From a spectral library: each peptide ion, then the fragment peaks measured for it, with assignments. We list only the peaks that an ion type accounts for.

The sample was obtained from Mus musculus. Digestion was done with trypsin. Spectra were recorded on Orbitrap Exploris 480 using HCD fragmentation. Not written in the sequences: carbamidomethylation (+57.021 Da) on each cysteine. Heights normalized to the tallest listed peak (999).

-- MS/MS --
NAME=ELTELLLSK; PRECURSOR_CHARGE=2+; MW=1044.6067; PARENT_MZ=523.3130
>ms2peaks
129.1023 (205) (y1-H2O)
130.0861 (108) (y1-NH3)
147.1129 (253) (y1)
199.1803 (34) (int(LL-CO))
201.1239 (57) (int(LS))
203.1022 (112) (int(TE-CO))
213.0880 (97) (int(TE-H2O))
215.1392 (999) (a2)
225.1235 (195) (b2-H2O)
227.1757 (85) (int(LL))
231.0974 (275) (int(TE))
234.1452 (564) (y2)
243.1340 (227) (b2)
326.1707 (284) (b3-H2O)
344.1826 (183) (b3)
347.2290 (456) (y3)
356.2197 (48) (int(ELL))
393.2427 (58) (y7-H2O++)
402.2486 (90) (y7++)
455.2135 (170) (b4-H2O)
457.2658 (145) (int(LTEL))
460.3135 (425) (y4)
568.2974 (117) (b5-H2O)
573.3971 (632) (y5)
681.3824 (30) (b6-H2O)
684.4325 (114) (y6-H2O)
702.4399 (459) (y6)
785.4803 (54) (y7-H2O)
803.4884 (948) (y7)
916.5754 (49) (y8)
Assignment confidence: 99%

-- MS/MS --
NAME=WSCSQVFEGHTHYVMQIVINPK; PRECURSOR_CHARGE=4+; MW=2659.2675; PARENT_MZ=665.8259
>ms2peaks
110.0716 (155) (imm. H)
120.0811 (359) (imm. F)
129.1024 (202) (y1-H2O)
133.0429 (96) (imm. C(cam))
136.0759 (508) (imm. Y)
147.1129 (117) (y1)
159.0919 (999) (imm. W)
213.1595 (63) (int(IV))
216.0986 (78) (int(SQ))
220.0746 (68) (int(SC-CO))
226.1537 (57) (y2-H2O)
244.1656 (519) (y2)
248.0701 (132) (int(SC))
260.1066 (110) (int(MQ))
274.1192 (100) (b2)
285.6837 (55) (y5++)
341.1831 (86) (y3-NH3)
358.2093 (250) (y3)
454.2700 (61) (y4-NH3)
471.2922 (280) (y4)
521.1852 (61) (b4)
540.5639 (63) (b13+++)
570.3621 (580) (y5)
573.5895 (66) (b14+++)
632.2071 (79) (b5-NH3)
683.4482 (503) (y6)
720.2944 (334) (b12-NH3++)
728.8103 (120) (b12++)
731.2867 (82) (b6-NH3)
748.3092 (57) (b6)
794.4812 (124) (y7-NH3)
801.8358 (159) (b13-NH3++)
806.3809 (50) (b20+++)
810.3375 (173) (b13++)
811.5076 (315) (y7)
818.9345 (122) (y14++)
825.4017 (75) (y21+++)
851.3583 (194) (b14-NH3++)
859.8829 (81) (b14++)
860.3804 (124) (b14++ isotope)
874.9432 (64) (y15-NH3++)
877.3830 (73) (b7-H2O)
883.4563 (141) (y15++)
942.5466 (248) (y8)
948.4803 (76) (y16-NH3++)
956.9951 (288) (y16++)
980.9254 (91) (b16-NH3++)
989.4276 (98) (b16++)
1006.5319 (121) (y17++)
1041.6296 (84) (y9)
1070.5494 (54) (y18++)
1114.0758 (124) (y19++)
Assignment confidence: 99%

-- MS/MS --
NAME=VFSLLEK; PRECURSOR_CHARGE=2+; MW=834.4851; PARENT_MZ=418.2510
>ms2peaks
120.0808 (999) (imm. F)
129.1021 (192) (y1-H2O)
130.0865 (119) (y1-NH3)
147.1126 (231) (y1)
173.1289 (155) (int(SL-CO))
199.1814 (121) (int(LL-CO))
201.1237 (148) (int(SL))
215.1382 (47) (int(LE-CO))
219.1496 (626) (a2)
227.1738 (45) (int(LL))
235.1081 (151) (int(FS))
243.1353 (67) (int(LE))
247.1458 (120) (b2)
258.1458 (108) (y2-H2O)
276.1554 (208) (y2)
314.2080 (79) (int(SLL))
389.2409 (171) (y3)
443.2489 (66) (int(SLLE))
502.3224 (86) (y4)
589.3557 (966) (y5)
718.4193 (112) (y6-H2O)
736.4229 (663) (y6)
Assignment confidence: 99%